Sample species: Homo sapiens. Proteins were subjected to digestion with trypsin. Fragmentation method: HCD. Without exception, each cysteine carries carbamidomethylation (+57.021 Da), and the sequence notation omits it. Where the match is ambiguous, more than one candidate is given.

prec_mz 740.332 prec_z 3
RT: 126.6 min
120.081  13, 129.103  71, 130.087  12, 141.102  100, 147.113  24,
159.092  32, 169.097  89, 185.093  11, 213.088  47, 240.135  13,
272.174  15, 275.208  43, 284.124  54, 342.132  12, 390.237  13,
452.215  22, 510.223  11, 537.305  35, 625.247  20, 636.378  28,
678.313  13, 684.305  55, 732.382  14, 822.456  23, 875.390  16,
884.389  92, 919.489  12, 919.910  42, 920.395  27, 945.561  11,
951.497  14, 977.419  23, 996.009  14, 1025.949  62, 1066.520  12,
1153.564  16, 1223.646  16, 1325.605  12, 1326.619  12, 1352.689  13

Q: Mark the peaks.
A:
120.081,imm F
129.103,y1-H2O
130.087,y1-NH3
141.102,a2
147.113,y1
159.092,imm W
169.097,b2
185.093,int(PD-CO)
213.088,int(PD)
275.208,y2
284.124,int(APD)
342.132,int(PED)
390.237,y3
452.215,b5
510.223,int(PDAPE)
537.305,y4
625.247,int(PDAPED)
636.378,y5
678.313,b7
684.305,y18+++
822.456,y6
875.390,y15-H2O++
884.389,y15++
919.910,y16++
951.497,y7
977.419,y17++
1025.949,y18++
1066.520,y8
1153.564,y9
1325.605,y11
1326.619,y11 isotope

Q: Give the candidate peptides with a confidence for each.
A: PAPDAPEDTGDSDEWVFDKK
Match confidence: 99%
Alternative assignments: -